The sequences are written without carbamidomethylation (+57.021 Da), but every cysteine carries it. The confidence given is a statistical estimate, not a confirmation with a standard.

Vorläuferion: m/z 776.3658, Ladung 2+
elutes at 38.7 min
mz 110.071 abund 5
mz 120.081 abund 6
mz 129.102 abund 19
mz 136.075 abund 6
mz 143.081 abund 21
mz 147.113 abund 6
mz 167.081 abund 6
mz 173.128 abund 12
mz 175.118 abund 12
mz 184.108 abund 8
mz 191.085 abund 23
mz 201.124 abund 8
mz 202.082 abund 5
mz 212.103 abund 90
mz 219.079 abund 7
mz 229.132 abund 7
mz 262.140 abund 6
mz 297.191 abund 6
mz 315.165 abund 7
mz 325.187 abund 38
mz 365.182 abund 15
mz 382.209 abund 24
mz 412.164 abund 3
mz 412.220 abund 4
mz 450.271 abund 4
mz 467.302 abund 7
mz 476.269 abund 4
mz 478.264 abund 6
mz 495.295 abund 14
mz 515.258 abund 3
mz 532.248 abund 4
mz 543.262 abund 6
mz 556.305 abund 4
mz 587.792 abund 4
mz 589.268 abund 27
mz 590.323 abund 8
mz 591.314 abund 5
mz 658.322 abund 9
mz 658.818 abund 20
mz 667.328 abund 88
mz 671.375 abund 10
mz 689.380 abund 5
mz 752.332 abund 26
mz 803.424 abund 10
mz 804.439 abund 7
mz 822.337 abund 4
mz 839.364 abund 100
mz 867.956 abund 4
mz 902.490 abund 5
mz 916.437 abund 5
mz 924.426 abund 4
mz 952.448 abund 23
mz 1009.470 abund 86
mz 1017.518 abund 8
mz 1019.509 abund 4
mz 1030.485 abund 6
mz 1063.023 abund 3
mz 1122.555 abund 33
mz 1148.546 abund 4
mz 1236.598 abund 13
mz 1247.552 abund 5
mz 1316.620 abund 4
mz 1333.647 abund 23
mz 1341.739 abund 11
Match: SMPNLGISYGNNER
How sure: almost certain, 99%
Modified residues: none; Formula: C64H102N20O23S; Calculated mass: 1550.7147 Da; Intensity explained: 74%; Bonds covered: 10 of 13; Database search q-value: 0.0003; Taxon: Psylliodes chrysocephalus; Residues the ladder does not order: S1-M2, N11-E13
Interpreted peaks:
mz 110.071 abund 5 "none"
mz 120.081 abund 6 "none"
mz 129.102 abund 19 "none"
mz 136.075 abund 6 "immonium Y"
mz 143.081 abund 21 "none"
mz 147.113 abund 6 "none"
mz 167.081 abund 6 "none"
mz 173.128 abund 12 "int IS-28"
mz 175.118 abund 12 "y1"
mz 184.108 abund 8 "int PN-28"
mz 191.085 abund 23 "a2"
mz 201.124 abund 8 "int IS"
mz 202.082 abund 5 "none"
mz 212.103 abund 90 "int PN"
mz 219.079 abund 7 "b2"
mz 229.132 abund 7 "none"
mz 262.140 abund 6 "none"
mz 297.191 abund 6 "none"
mz 315.165 abund 7 "none"
mz 325.187 abund 38 "int PNL"
mz 365.182 abund 15 "none"
mz 382.209 abund 24 "int PNLG"
mz 412.164 abund 3 "b4-18"
mz 412.220 abund 4 "none"
mz 450.271 abund 4 "none"
mz 467.302 abund 7 "none"
mz 476.269 abund 4 "none"
mz 478.264 abund 6 "none"
mz 495.295 abund 14 "int PNLGI"
mz 515.258 abund 3 "none"
mz 532.248 abund 4 "y4"
mz 543.262 abund 6 "b5"
mz 556.305 abund 4 "none"
mz 587.792 abund 4 "none"
mz 589.268 abund 27 "y5"
mz 590.323 abund 8 "none"
mz 591.314 abund 5 "none"
mz 658.322 abund 9 "y12-18^2+"
mz 658.818 abund 20 "y12-17^2+"
mz 667.328 abund 88 "y12^2+"
mz 671.375 abund 10 "none"
mz 689.380 abund 5 "none"
mz 752.332 abund 26 "y6"
mz 803.424 abund 10 "none"
mz 804.439 abund 7 "none"
mz 822.337 abund 4 "y7-17"
mz 839.364 abund 100 "y7"
mz 867.956 abund 4 "none"
mz 902.490 abund 5 "none"
mz 916.437 abund 5 "none"
mz 924.426 abund 4 "none"
mz 952.448 abund 23 "y8"
mz 1009.470 abund 86 "y9"
mz 1017.518 abund 8 "none"
mz 1019.509 abund 4 "none"
mz 1030.485 abund 6 "none"
mz 1063.023 abund 3 "none"
mz 1122.555 abund 33 "y10"
mz 1148.546 abund 4 "none"
mz 1236.598 abund 13 "y11"
mz 1247.552 abund 5 "none"
mz 1316.620 abund 4 "y12-17"
mz 1333.647 abund 23 "y12"
mz 1341.739 abund 11 "none"
Likely co-fragmented peptide: KVEVDETNNM[+15.9949]MDVNVNTLDK, 3+, precursor 775.36. Ions: y1 147.11, y2 262.14, y4 476.27, y6 689.38, y7 803.42, y8 902.49, y9 1017.52

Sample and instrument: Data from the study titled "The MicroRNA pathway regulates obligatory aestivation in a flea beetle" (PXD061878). The origin of the sample is Psylliodes chrysocephalus. Experimental condition: material: whole body, adult females (pool of 4). Proteins were cut into peptides with trypsin. The instrument in this experiment was Q Exactive; ions were fragmented by HCD.